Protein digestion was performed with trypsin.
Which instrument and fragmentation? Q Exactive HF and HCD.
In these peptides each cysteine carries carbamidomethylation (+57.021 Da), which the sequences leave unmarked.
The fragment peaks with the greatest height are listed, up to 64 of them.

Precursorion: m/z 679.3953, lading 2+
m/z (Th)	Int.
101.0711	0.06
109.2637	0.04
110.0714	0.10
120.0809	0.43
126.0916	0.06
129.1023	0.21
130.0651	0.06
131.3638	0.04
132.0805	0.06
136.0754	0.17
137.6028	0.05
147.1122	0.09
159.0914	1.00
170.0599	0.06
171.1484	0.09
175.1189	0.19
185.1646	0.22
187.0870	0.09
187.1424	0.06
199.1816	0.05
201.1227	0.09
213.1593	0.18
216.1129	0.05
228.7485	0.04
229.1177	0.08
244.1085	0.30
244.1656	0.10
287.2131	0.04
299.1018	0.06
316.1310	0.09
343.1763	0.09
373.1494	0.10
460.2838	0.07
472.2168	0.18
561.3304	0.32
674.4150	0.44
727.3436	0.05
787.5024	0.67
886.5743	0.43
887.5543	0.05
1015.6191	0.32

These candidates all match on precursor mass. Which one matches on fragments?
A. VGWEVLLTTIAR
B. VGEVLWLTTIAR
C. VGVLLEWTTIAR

A
Ion types: b and y; matched: 9 for A, 4 for B and 3 for C.

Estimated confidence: 99%
Peak assignments: a2 (129.1023), imm. W (159.0914), y1 (175.1189), internal VL-CO (185.1646), internal EV-CO (201.1227), internal VL (213.1593), internal GW-CO (216.1129), internal EV (229.1177), internal GW (244.1085), internal WE (316.1310), b3 (343.1763), internal GWE (373.1494), y4 (460.2838), b4 (472.2168), y5 (561.3304), y6 (674.4150), y7 (787.5024), y8 (886.5743), y9 (1015.6191)